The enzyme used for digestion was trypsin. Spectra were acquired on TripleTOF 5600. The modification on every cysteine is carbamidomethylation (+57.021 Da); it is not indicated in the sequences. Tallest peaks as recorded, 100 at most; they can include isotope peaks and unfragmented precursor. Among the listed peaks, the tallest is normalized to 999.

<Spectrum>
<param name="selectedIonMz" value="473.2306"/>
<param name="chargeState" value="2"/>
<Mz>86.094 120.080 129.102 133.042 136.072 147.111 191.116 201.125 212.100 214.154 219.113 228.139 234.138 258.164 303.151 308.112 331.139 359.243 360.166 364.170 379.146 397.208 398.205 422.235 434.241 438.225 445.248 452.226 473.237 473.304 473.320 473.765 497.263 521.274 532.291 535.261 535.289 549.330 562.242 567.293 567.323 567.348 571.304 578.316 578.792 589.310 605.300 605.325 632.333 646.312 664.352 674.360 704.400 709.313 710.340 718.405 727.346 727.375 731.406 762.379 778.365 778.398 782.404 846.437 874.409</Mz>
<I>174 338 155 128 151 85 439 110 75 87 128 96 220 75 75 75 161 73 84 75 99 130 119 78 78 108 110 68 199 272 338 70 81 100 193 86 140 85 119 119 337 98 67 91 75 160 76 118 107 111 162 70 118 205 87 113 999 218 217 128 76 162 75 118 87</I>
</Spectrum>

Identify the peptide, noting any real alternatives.
AFCGIYSK
Probability: 99%
Could also be: none found

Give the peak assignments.
86.094	imm L/I
120.080	imm F
129.102	y(1)-H2O
133.042	imm C(cam)
147.111	y(1)
191.116	a(2)
219.113	b(2)
364.170	y(6)++
379.146	b(3)
397.208	y(3)
567.323	y(5)
727.346	y(6)
874.409	y(7)

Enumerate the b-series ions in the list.
b2 and b3.

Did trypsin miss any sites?
No missed cleavages.